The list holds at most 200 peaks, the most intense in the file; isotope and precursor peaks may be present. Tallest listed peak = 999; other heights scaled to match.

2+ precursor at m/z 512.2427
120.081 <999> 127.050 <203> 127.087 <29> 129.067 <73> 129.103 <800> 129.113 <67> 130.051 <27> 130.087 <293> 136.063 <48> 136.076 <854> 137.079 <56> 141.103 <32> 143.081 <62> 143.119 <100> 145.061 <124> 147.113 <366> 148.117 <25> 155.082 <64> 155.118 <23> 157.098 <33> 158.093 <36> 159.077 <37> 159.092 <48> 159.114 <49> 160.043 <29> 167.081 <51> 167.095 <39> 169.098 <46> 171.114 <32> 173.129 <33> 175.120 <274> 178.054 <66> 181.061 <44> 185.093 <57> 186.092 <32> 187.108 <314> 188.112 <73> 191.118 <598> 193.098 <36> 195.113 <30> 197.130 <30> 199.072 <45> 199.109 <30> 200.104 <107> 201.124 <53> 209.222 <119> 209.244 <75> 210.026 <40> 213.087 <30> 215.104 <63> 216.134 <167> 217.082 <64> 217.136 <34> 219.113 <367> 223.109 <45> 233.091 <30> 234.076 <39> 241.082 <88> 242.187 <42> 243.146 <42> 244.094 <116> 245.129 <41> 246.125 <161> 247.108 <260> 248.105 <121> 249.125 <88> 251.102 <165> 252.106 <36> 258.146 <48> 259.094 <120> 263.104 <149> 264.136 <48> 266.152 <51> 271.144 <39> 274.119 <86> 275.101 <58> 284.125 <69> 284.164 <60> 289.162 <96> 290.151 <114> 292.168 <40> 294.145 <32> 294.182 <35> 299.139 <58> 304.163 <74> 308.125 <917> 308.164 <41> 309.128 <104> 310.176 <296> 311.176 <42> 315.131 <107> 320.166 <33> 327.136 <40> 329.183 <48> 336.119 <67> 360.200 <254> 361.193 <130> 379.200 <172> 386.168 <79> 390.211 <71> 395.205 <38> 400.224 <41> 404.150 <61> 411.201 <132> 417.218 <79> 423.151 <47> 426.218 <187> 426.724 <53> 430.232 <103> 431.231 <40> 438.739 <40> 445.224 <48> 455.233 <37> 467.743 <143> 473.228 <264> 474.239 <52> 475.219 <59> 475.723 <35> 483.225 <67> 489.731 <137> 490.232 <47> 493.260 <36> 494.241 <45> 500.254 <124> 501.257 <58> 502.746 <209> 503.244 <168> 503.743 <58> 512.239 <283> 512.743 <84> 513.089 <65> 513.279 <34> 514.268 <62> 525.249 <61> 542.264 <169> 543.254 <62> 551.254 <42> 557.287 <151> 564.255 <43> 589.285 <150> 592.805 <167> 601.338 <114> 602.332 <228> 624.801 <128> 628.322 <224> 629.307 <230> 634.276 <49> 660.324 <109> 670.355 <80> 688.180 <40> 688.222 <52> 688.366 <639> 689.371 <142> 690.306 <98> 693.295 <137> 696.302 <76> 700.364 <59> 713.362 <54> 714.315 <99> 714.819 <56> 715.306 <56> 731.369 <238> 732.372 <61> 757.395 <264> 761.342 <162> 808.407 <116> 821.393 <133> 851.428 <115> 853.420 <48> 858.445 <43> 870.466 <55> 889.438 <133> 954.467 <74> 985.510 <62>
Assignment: D(cam)YSKYYK
Confidence in the match: about even, 55%
Competing matches: (cam)-DYSKYYK, less likely, 35%
The site of the modification is ambiguous.
Annotation, taking the likeliest candidate: 129.103: y1-H2O | 130.087: y1-NH3 | 136.076: imm(Y) | 137.079: imm(Y) isotope | 145.061: a1 | 147.113: y1 | 148.117: y1 isotope | 292.168: y2-H2O | 308.125: a2 | 309.128: a2 isotope | 310.176: y2 | 336.119: b2 | 379.200: YSK internal | 417.218: y6-H2O^2+ | 423.151: b3 | 426.218: y6^2+ | 512.239: p^2+ | 512.743: p^2+ isotope | 542.264: YSKY internal | 601.338: y4 | 670.355: y5-H2O | 688.366: y5 | 689.371: y5 isotope | 696.302: b5-H2O | 714.315: b5 | 851.428: y6

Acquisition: Organism of origin: Mus musculus. Sample details: extract: gel band, in-gel tryptic digest. The enzyme used for digestion was trypsin. Fragment spectra were generated by HCD and measured on Q Exactive.